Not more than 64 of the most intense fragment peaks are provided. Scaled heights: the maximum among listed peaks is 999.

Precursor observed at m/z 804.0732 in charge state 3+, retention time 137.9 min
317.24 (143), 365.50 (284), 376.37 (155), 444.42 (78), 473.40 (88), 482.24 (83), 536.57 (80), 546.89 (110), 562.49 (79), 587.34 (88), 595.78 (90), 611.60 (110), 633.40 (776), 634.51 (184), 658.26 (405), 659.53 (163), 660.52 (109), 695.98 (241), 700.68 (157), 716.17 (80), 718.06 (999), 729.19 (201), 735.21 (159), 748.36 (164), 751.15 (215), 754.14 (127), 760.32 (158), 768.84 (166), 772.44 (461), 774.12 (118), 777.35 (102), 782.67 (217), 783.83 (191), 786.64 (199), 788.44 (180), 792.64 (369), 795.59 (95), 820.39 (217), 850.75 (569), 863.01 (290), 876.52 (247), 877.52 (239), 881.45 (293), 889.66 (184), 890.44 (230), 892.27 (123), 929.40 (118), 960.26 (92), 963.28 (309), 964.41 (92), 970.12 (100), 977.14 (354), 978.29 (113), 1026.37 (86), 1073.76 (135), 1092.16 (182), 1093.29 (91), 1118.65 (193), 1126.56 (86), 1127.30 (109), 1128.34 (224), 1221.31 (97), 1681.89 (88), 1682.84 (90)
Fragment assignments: b3 at 658.26, b10-H2O(2+) at 718.06, y6 or b4 at 729.19, y13(2+) at 760.32, b5 at 892.27, y16(2+) at 970.12, y17(2+) at 1026.37, b17(2+) at 1118.65
Proposed peptide: [TMT6plex]-ELWAYC[Carbamidomethyl]GSEQLDVADLRR - 90%
PTMs: a TMT 6/10/11-plex tag on the N-terminus and carbamidomethylation on C6 | Chemical formula: C102[13C]4H165N28[15N]O33S | Monoisotopic mass: 2409.1950 Da | Bonds covered: 5 of 17 | Protein: Methionine synthase (MTR, Q99707) | Taxon: Homo sapiens

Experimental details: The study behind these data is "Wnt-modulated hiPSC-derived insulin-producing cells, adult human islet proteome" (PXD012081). Organism: Homo sapiens. Experimental condition: run type: fraction series; material: hiPSC-derived pancreatic endocrine cells and adult pancreatic islets (mixed in TMT pool); extract: basic pH reversed-phase peptide fraction. Protease: trypsin. Instrument: Orbitrap Fusion (fragmentation by CID). Fragment m/z values are accurate only to about 0.5.